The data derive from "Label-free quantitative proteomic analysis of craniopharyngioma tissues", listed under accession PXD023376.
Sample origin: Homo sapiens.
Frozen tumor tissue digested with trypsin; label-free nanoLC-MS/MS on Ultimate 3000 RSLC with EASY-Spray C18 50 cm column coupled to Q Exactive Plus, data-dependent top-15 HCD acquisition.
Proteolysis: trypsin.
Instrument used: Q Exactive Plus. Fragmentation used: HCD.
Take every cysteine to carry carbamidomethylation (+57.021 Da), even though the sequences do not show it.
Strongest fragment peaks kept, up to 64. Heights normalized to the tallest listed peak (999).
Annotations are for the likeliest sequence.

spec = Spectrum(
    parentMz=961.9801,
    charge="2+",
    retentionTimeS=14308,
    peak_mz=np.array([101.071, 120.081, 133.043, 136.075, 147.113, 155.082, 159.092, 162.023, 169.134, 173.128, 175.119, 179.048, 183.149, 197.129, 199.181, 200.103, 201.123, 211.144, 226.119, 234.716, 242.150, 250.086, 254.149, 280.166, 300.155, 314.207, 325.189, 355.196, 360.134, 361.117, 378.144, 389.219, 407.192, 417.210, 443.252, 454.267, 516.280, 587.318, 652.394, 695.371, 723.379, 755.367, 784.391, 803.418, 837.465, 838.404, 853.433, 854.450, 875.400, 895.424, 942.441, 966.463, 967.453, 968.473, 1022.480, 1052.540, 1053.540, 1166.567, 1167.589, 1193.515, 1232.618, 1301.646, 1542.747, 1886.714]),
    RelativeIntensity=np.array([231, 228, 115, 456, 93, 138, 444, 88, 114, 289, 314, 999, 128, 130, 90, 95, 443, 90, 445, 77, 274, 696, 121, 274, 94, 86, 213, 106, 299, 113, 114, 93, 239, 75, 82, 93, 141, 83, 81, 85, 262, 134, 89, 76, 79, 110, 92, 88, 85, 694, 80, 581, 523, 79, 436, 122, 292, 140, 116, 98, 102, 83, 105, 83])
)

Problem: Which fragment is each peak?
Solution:
* 179.048 = y1
* 250.086 = y2
* 378.144 = y3
* 155.082 = b2
* 254.149 = b3
* 417.210 = b4
* 516.280 = b5
* 587.318 = b6
* 875.400 = b8
* 1022.480 = b9
* 1232.618 = b11
* 360.134 = y3-18
* 361.117 = y3-17
* 1301.646 = b12-18
* 389.219 = a4
* 314.207 = int(ISL)
* 101.071 = immonium Q
* 120.081 = immonium F
* 133.043 = immonium C(cam)
* 136.075 = immonium Y

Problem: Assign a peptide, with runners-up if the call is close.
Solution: GPVYVACQFPISLLQAC (99%)

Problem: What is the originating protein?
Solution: Sodium/potassium-transporting ATPase subunit beta-3 (ATP1B3, P54709), residues 138 to 154.

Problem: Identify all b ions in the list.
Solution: b2, b3, b4, b5, b6, b8, b9 and b11.

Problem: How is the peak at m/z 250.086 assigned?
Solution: The ion y2 gives the peak at m/z 250.086; it corresponds to the last 2 residues (AC), charge 1+.

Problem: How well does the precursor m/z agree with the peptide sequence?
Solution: Calculated m/z: 961.9788; error: +1.4 ppm.